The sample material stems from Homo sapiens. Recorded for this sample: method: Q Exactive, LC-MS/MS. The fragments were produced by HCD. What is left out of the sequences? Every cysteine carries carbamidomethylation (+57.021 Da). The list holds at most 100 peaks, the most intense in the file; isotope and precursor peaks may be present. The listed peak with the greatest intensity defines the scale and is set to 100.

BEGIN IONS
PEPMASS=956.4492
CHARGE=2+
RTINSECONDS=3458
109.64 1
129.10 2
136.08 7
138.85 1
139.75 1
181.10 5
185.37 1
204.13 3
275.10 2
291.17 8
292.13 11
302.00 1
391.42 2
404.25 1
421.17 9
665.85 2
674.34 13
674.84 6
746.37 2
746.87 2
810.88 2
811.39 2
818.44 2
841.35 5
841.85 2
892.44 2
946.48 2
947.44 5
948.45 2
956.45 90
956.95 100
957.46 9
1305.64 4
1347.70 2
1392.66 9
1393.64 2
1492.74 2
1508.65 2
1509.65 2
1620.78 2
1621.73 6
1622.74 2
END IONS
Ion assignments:
- 129.10: y1-18
- 136.08: Y immonium
- 204.13: y2
- 275.10: b2-17
- 291.17: y3
- 292.13: b2
- 404.25: y4
- 421.17: b3
- 746.37: y13^2
- 746.87: y13^2 isotope
- 810.88: y14^2
- 818.44: y7
- 946.48: y8
- 947.44: precursor-18^2
- 956.45: precursor^2
- 956.95: precursor^2 isotope
- 957.46: precursor^2 2nd isotope
- 1305.64: y11
- 1392.66: y12
- 1508.65: b12
- 1509.65: b12 isotope
- 1620.78: y14
- 1621.73: b13
- 1622.74: b13 isotope
Possible identities:
1. YQEVSTEEQREEISGK, 99%
Monoisotopic mass: 1910.8858 Da
Mass error: -1.0 ppm
Explained intensity: 84%
Residues the ladder does not order: Y1-Q2, T6-E8, R10-E12, G15-K16